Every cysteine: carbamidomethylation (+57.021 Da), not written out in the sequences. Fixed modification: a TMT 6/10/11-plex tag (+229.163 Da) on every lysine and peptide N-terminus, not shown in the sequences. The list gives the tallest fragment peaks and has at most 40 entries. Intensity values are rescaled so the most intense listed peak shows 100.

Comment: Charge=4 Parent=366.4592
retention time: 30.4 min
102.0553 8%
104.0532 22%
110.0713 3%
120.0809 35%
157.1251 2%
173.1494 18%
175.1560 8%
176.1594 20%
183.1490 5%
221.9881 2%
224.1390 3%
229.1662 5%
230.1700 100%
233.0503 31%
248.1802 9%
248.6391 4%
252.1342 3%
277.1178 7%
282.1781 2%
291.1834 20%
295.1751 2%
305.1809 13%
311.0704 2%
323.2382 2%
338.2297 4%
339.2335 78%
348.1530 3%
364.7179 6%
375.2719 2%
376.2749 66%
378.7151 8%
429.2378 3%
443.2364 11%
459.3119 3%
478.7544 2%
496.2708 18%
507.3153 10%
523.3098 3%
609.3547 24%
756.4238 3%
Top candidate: HEIFEAMK [99%]
Modifications: only the fixed ones | Molecular formula: C61[13C]8H109N13[15N]2O17S | Mass error: +1.5 ppm | Backbone bonds with an ion: 6 of 7 | Protein match: Large ribosomal subunit protein uL1 (rplA, A0A6P1ZIH1) | Order not fixed by the main ion series: H1-E2
Fragment matches: 230.17 is intact tag, 339.23 is a(1), 376.27 is y(1), 120.08 is Imm-F, 609.35 is b(3), 104.05 is Imm-M, 496.27 is b(2), 305.18 is b(3)^2+, 443.24 is b(5)^2+, 507.32 is y(2), 378.72 is b(4)^2+, 102.06 is Imm-E, 277.12 is internal FE, 248.64 is b(2)^2+, 756.42 is b(4), 348.15 is internal FEA, 110.07 is Imm-H, 478.75 is b(6)^2+

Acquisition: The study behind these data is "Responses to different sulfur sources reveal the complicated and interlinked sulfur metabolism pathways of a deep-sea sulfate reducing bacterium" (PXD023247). The biological source of the sample is Oceanidesulfovibrio marinus. Sample conditions: run type: fraction series; strain: CS1; material: cells. The peptides come from proteins digested with trypsin. MS/MS on Q Exactive Plus, fragmentation by HCD.